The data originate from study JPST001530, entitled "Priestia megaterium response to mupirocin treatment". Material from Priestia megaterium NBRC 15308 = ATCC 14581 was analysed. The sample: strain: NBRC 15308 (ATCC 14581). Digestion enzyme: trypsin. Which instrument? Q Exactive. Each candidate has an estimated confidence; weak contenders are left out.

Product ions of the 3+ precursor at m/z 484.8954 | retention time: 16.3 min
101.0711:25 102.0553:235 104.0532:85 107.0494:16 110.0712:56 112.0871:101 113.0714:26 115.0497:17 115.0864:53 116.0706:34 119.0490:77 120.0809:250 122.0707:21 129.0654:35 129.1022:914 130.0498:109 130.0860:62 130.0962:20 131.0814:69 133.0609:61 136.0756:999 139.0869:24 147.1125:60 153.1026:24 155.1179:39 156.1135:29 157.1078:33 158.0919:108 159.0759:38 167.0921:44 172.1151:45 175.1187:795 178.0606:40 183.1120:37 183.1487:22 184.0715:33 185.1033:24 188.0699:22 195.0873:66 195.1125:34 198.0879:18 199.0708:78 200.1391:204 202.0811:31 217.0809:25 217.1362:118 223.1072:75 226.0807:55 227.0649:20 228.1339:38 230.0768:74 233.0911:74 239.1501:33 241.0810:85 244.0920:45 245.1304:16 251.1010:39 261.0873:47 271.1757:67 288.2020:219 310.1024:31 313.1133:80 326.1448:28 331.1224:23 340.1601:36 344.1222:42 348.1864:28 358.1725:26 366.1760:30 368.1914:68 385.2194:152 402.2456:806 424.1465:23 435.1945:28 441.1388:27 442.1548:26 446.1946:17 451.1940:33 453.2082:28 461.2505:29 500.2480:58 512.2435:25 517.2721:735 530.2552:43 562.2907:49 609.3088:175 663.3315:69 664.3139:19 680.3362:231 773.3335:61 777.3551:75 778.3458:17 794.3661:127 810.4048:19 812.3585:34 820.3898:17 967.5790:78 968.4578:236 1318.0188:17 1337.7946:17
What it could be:
1) AKGGSEENYDNLR (98%)
Molecular formula: C59H93N19O24 | Calculated mass: 1451.6641 Da | Mass error: +0.2 ppm | Share of listed intensity explained: 58% | Cleavages seen: 7 of 12 | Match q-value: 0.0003 | Source protein: Probable transcriptional regulatory protein BG04_2472 (BG04_2472, A0A0B6AYK4) | Organism: Priestia megaterium | Measured neutral mass: 1451.664 Da | Residues the ladder does not order: A1-K2, G3-E6, E7-N8
Assigned peaks: 175.1187 y1+ +R, 288.2020 y2+ +L, 402.2456 y3+ +N, 517.2721 y4+ +D, 680.3362 y5+ +Y, 200.1391 b2+ +AK, 530.2552 b6+, 773.3335 b8+ +EN, 157.1078 y1-H2O+, 158.0919 y1-NH3+, 271.1757 y2-NH3+, 385.2194 y3-NH3+, 500.2480 y4-NH3+, 777.3551 y6-NH3+, 453.2082 y7-H2O++, 183.1120 b2-NH3+, 239.1501 b3-H2O+, 120.0809 b3-H2O++, 512.2435 b6-H2O+, 115.0497 int GG, 184.0715 int GGS-H2O, 199.0708 int SE-H2O, 202.0811 int GGS, 217.0809 int SE, 226.0807 int EN-H2O, 228.1339 int NL, 230.0768 int DN, 244.0920 int EN, 331.1224 int GGSE, 102.0553 immonium E, 112.0871 immonium R-NH3, 136.0756 immonium Y